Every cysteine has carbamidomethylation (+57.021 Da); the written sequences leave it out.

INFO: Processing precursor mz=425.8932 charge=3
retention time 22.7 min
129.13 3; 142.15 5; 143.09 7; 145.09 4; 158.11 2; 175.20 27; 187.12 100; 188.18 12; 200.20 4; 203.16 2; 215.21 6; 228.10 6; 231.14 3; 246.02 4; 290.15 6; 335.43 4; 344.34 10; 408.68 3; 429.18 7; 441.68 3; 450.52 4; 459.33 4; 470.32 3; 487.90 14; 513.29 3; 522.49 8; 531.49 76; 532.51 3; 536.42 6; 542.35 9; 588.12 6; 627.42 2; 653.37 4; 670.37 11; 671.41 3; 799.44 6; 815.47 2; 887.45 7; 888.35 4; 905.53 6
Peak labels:
  187.12 a2
  531.49 y9^2
  175.20 y1
  487.90 y8^2
  670.37 y5-NH3
  344.34 y5^2
  542.35 y4-NH3 or b10-H2O^2
  522.49 y9-H2O^2
  215.21 b2
  588.12 y10^2
  290.15 y2
  459.33 y7^2
  671.41 y5-NH3+i
  408.68 y6^2
  158.11 y1-NH3
Peptide: TLSGTEQIRDR [very strong, 99%]
Modifications: none; Precursor mass error: -0.1 ppm; Matched intensity: 72%; Source protein: PgPepO oligopeptidase Metallo peptidase MEROPS family M13 (MSMEI_0227, I7FCS2); Neutral mass: 1274.658 Da; Residues whose order the peaks leave open: Q7-R9

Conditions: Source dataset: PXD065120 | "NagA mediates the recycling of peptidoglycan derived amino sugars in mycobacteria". The biological material was derived from Mycolicibacterium smegmatis. Sample details: material: whole cells; medium: Middlebrook 7H9; time: mid-exponential phase (OD600 0.8); genotype: wild type. The protease used was trypsin. Instrument: Orbitrap Fusion. Fragment m/z values are accurate only to about 0.5.